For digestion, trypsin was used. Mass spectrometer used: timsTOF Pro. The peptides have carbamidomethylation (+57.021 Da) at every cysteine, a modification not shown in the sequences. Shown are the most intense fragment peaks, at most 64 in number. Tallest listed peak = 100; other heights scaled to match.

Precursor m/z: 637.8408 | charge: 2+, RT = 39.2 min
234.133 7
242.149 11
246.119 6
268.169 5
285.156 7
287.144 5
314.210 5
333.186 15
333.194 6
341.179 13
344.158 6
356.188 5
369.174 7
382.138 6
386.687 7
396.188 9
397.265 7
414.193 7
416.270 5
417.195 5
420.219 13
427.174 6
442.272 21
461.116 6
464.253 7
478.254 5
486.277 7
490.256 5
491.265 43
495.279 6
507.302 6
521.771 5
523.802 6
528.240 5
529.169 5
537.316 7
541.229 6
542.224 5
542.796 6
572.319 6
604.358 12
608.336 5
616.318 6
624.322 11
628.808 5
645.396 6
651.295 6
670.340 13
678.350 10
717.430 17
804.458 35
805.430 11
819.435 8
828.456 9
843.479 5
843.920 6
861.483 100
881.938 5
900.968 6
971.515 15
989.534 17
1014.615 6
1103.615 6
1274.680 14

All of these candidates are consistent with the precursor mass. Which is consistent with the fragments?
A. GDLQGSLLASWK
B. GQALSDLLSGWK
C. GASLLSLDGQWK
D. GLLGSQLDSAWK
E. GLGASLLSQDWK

A
Matching b and y ions: 9 for A, 1 for B, 2 for C, 2 for D and 1 for E.

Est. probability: 99%
Assigned peaks: 333.194 y2; 420.219 y3; 491.265 y4; 717.430 y6; 804.458 y7; 861.483 y8; 989.534 y9; 495.279 y9 2+; 414.193 b4; 843.479 y8-H2O; 971.515 y9-H2O; 486.277 y9-H2O 2+; 396.188 b4-H2O; 541.229 b6-NH3; 1274.680 prec; 242.149 internal LQ; 314.210 internal SLL